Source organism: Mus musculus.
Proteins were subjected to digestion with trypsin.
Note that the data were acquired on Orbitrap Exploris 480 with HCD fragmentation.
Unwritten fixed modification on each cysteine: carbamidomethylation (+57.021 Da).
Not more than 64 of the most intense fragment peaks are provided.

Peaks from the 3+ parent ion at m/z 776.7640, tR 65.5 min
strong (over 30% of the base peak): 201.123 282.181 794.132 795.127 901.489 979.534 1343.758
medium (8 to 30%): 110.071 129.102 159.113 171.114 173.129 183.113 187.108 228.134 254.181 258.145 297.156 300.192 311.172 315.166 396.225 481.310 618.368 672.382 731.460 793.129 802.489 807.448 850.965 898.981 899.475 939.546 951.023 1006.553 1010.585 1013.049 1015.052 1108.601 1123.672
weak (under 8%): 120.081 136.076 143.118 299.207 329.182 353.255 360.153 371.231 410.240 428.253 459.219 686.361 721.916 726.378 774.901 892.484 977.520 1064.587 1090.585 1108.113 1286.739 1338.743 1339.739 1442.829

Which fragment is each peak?
ion	m/z
y2 +TK[Label:13C(6)]	254.18
y4 +QV	481.31
y5 +H	618.37
y6 +I	731.46
y7 +A	802.49
y8 +H	939.55
y9 +A	1010.59
y10 +L	1123.67
y11 +Y	1286.74
y12 +G	1343.76
y12++	672.38
y13 +V	1442.83
y13++	721.92
y15++ +GN	807.45
y16++ +S	850.97
y17++ +T	901.49
y18++ +V	951.02
y19++ +G	979.53
y20++ +A	1015.05
y21++ +V	1064.59
y22++ +S	1108.11
b2 +IS	201.12
b3 +V	300.19
b4 +A	371.23
b5 +G	428.25
y17-H2O++	892.48
b2-H2O	183.11
b3-H2O	282.18
b5-H2O	410.24
a2	173.13
internal VA-CO	143.12
internal SV-CO	159.11
internal VA	171.11
internal SV	187.11
internal QV	228.13
internal SVA	258.15
internal QVT-H2O	311.17
internal SVAG	315.17
internal QVT	329.18
internal TSGN	360.15
imm(H)	110.07
imm(Y)	136.08

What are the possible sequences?
ISVAGVTSGNVGYLAHAIHQVTK[Label:13C(6)], 99%

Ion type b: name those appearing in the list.
b2, b3, b4 and b5.

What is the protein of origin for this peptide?
Aspartate aminotransferase, mitochondrial (Got2, P05202), residues 408 to 430.